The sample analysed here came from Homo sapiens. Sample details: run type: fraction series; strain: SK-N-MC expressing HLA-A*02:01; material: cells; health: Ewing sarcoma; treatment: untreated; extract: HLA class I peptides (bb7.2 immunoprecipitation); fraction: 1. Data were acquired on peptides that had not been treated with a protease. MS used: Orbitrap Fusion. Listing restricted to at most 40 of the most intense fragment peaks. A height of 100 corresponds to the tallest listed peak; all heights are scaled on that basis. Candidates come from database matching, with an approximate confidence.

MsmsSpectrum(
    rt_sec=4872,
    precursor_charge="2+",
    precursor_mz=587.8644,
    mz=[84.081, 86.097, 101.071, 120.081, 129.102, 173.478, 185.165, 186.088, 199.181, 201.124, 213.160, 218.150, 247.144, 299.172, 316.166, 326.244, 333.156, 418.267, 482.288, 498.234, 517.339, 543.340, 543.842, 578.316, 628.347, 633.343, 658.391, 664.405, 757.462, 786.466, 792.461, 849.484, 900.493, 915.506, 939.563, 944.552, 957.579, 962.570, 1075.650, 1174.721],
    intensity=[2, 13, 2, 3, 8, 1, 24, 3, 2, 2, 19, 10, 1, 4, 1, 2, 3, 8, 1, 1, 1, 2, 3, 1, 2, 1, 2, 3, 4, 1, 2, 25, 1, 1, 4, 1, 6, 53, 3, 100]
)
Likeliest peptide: VLLGQFVSIKA (prob. 99%)
Calculated monoisotopic mass: 1173.7121 Da | Precursor mass error: +1.8 ppm | Intensity explained: 92% | Cleavages seen: 9 of 10 | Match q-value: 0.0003 | Taxon: Homo sapiens | Observed mass: 1173.714 Da | Residues whose order the peaks leave open: S8-I9
Annotation:
218.150 y2+
418.267 y4+
517.339 y5+
664.405 y6+
792.461 y7+
849.484 y8+
962.570 y9+
1075.650 y10+
213.160 b2+
326.244 b3+
658.391 b6+
757.462 b7+
957.579 b9+
543.340 b10++
201.124 y2-NH3+
944.552 y9-H2O+
939.563 b9-H2O+
185.165 a2+
1174.721 prec+
186.088 int(GQ)
247.144 int(FV)
299.172 int(LGQ)
333.156 int(GQF)
84.081 Imm-K-NH3
86.097 Imm-L/I
101.071 Imm-Q
120.081 Imm-F